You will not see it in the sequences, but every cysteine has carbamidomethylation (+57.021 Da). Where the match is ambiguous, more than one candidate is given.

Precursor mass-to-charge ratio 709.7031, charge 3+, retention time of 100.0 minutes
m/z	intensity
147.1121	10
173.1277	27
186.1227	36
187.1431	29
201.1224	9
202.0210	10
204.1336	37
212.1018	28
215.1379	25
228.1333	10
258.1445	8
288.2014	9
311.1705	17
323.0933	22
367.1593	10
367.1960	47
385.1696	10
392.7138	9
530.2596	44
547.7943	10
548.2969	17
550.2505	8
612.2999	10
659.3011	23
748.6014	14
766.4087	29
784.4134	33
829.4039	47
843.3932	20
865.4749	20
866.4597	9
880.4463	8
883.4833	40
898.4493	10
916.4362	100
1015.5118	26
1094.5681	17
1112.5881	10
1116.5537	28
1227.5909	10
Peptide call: LTGKPEGTVQTVSGLEYYGK
Certainty: firm, 99%
Runners-up: none close
Mods: none
Explained intensity: 78%
Bonds covered: 12 of 19
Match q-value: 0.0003
Neutral mass: 2126.087 Da
Order taken from the database: L1-T2, G3-T8, G14-L15
Annotation:
y8	916.44
y3	367.20
y7	829.40
y4	530.26
b9	883.48
y2	204.13
y2-H2O	186.12
b8	784.41
a2	187.14
b8-H2O	766.41
y10	1116.55
internal-TV-CO	173.13
y9	1015.51
b2	215.14
y5	659.30
b9-H2O	865.47
b11-H2O++	547.79
y11-NH3	1227.59
internal-VQ	228.13
internal-PEGTVQ	612.30
internal-PEGT	385.17
b11	1112.59
y1	147.11
b9-NH3	866.46
b8++	392.71
internal-TV	201.12
internal-GTV	258.14

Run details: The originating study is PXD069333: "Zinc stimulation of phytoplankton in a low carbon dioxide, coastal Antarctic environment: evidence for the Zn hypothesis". The sample: organism: marine phytoplankton community (marine metagenome); material: seawater particulate biomass on GFF filter; setting: coastal Antarctic surface ocean, shipboard incubation. Digested with trypsin. Acquired on Orbitrap Fusion.